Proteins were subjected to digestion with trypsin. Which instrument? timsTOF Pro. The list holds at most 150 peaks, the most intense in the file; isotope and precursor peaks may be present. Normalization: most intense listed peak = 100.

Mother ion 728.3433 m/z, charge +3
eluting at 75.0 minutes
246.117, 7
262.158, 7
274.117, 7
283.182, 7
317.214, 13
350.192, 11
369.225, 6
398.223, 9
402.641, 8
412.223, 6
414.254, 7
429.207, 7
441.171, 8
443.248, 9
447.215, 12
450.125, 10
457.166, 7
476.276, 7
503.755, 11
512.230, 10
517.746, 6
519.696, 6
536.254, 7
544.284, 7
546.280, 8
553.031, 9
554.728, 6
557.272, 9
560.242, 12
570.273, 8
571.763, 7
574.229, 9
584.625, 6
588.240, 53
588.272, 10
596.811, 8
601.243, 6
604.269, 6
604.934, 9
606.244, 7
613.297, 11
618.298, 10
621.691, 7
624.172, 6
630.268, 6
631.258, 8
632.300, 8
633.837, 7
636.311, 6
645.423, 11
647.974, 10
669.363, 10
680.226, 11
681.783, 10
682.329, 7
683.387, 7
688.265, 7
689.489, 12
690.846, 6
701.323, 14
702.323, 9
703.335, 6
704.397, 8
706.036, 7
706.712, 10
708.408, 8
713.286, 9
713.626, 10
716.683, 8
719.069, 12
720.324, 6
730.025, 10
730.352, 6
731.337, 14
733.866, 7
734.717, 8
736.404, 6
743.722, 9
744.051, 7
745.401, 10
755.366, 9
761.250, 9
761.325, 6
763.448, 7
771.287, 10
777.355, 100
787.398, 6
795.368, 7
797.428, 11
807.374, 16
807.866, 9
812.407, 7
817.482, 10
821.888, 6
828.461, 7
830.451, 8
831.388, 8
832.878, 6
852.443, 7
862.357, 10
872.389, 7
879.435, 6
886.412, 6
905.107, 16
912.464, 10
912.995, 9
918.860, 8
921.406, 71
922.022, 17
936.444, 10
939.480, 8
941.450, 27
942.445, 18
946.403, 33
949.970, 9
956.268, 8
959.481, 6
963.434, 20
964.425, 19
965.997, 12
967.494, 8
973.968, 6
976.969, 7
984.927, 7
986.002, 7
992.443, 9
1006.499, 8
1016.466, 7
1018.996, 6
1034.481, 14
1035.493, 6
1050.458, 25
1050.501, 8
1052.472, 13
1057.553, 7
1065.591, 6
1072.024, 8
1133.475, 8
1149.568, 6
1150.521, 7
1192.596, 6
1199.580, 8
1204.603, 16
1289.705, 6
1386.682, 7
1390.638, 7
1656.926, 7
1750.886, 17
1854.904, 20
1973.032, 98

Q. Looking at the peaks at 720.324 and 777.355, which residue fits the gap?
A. A difference of 57.031 is observed; it matches glycine (G), residue mass 57.021.

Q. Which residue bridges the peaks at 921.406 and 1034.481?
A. That is a gap of 113.075, so it matches leucine or isoleucine (L/I) (residue mass 113.084).

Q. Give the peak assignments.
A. 317.21 = y3, 441.17 = b4, 517.75 = b9++, 560.24 = a5, 588.24 = b5, 588.27 = y5-NH3, 701.32 = b6, 702.32 = b6 isotope, 720.32 = y6, 777.36 = y7, 921.41 = b8, 946.40 = y8-NH3, 963.43 = y8, 1006.50 = a9, 1016.47 = b9-H2O, 1034.48 = b9, 1035.49 = b9 isotope, 1050.46 = y9

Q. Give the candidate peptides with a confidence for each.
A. ESSHFIYGIVSWGDQC[+57.0215]GLK, very high, 98%

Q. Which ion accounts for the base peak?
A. The signal at m/z 777.355 is annotated y7: the last 7 residues (GDQCGLK), charge 1+.

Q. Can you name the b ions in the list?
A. b4, b5, b6, b8 and b9.

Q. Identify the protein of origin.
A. trypsin (GSONMT00022621001, A0A060X0D1, Oncorhynchus mykiss), residues 837 to 855; the same sequence is also encoded elsewhere (other genes: 5).